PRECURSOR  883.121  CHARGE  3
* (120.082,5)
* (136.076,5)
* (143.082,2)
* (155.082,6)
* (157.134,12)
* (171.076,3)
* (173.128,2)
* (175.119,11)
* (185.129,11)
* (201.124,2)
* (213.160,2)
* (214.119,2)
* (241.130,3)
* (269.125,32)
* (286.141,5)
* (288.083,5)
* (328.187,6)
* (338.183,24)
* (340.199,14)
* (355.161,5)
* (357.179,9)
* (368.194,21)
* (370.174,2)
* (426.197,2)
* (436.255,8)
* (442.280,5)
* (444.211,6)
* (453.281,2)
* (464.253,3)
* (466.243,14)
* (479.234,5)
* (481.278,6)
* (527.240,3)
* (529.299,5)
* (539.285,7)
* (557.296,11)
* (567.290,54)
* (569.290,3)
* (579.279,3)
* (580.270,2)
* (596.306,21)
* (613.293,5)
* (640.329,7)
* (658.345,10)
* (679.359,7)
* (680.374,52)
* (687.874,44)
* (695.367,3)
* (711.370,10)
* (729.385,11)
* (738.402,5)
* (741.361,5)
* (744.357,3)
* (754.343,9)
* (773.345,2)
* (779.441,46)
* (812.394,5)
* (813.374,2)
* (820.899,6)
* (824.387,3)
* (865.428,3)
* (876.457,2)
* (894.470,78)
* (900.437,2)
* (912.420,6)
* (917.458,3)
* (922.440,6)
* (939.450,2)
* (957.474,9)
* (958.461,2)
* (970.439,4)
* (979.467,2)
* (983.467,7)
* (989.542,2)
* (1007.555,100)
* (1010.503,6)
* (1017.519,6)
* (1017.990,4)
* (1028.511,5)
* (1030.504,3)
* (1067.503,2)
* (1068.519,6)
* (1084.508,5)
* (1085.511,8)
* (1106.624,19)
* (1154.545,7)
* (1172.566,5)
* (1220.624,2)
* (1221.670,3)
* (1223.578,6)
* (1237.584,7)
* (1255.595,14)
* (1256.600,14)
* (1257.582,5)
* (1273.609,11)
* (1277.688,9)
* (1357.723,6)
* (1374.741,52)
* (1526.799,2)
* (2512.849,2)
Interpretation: ALGDSLTAGNGAGSTPGNVLDVLTQYR
Confidence in the match: 99%
PTMs: none
Protein's organism: Homo sapiens
Observed mass: 2646.341 Da
Stretches of unproven order: A1-L2, G3-D4, G9-N10, G13-S14, G17-N18
Fragment annotation: y1 = 175.119 | y2 = 338.183 | y3 = 466.243 | y4 = 567.290 | y5 = 680.374 | y6 = 779.441 | y7 = 894.470 | y8 = 1007.555 | y9 = 1106.624 | y11 = 1277.688 | y12 = 1374.741 | y12++ = 687.874 | y13++ = 738.402 | b2 = 185.129 | b4 = 357.179 | b5 = 444.211 | b6 = 557.296 | b7 = 658.345 | b8 = 729.385 | b10 = 900.437 | b11 = 957.474 | b12 = 1028.511 | b14 = 1172.566 | b15 = 1273.609 | y7-H2O = 876.457 | y8-H2O = 989.542 | y12-NH3 = 1357.723 | y12-NH3++ = 679.359 | b5-H2O = 426.197 | b6-H2O = 539.285 | b7-H2O = 640.329 | b8-H2O = 711.370 | b11-H2O = 939.450 | b12-H2O = 1010.503 | b13-H2O = 1067.503 | b14-H2O = 1154.545 | b15-H2O = 1255.595 | a2 = 157.134 | a6 = 529.299 | int(PG) = 155.082 | int(SL-CO) = 173.128 | int(SL) = 201.124 | int(VL) = 213.160 | int(NV) = 214.119 | int(PGN) = 269.125 | int(LGD) = 286.141 | int(VLD) = 328.187 | int(PGNV) = 368.194 | int(TPGN) = 370.174 | int(PGNVL) = 481.278 | int(PGNVLD) = 596.306 | imm Y = 136.076 | b15-H2O iso1 = 1256.600

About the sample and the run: Sampled organism(s): Homo sapiens. Fragmentation method: HCD.